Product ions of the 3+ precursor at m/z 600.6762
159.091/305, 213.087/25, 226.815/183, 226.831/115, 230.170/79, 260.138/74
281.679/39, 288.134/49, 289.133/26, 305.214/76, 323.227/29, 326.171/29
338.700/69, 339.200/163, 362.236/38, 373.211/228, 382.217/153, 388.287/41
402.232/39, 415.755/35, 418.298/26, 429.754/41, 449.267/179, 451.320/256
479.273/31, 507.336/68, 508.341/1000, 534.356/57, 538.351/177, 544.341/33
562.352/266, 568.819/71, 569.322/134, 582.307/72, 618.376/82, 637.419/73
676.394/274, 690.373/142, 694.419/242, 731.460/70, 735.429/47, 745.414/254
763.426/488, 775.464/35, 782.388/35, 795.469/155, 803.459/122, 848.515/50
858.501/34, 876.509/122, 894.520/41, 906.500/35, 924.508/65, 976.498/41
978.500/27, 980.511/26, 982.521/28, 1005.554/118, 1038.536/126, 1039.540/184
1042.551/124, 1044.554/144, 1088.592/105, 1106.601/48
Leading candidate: [TMTpro]-GSINSLETWGK[TMTpro]
Probability: 0.99
Modifications: a TMTpro tag on the N-terminus and a TMTpro tag on K11
Precursor error: -0.4 ppm
Intensity explained: 60%
Taxon: Bdellovibrio bacteriovorus
Annotation: W immonium 159.09 | internal TW-CO 260.14 | internal TW 288.13 | whole tag 305.21 | y3-NH3++ 339.20 | b1 362.24 | b2 449.27 | y1 451.32 | y2 508.34 | a3 534.36 | b3-H2O 544.34 | b3 562.35 | b4 676.39 | y3 694.42 | a5 735.43 | b5-H2O 745.41 | b5 763.43 | y4 795.47 | a6 848.52 | b6-H2O 858.50 | b6 876.51 | y5-H2O 906.50 | y5 924.51 | b7 1005.55 | b8-H2O 1088.59 | b8 1106.60

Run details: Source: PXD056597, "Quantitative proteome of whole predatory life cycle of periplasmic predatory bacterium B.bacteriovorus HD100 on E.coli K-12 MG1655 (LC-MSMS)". Sample from Bdellovibrio bacteriovorus HD100. Sample details: strain: HD100 and K-12 MG1655; material: cell pellet; genotype: wild type; medium: Ca/HEPES buffer. Digestion was done with trypsin. Mass spectrometer used: Orbitrap Fusion Lumos.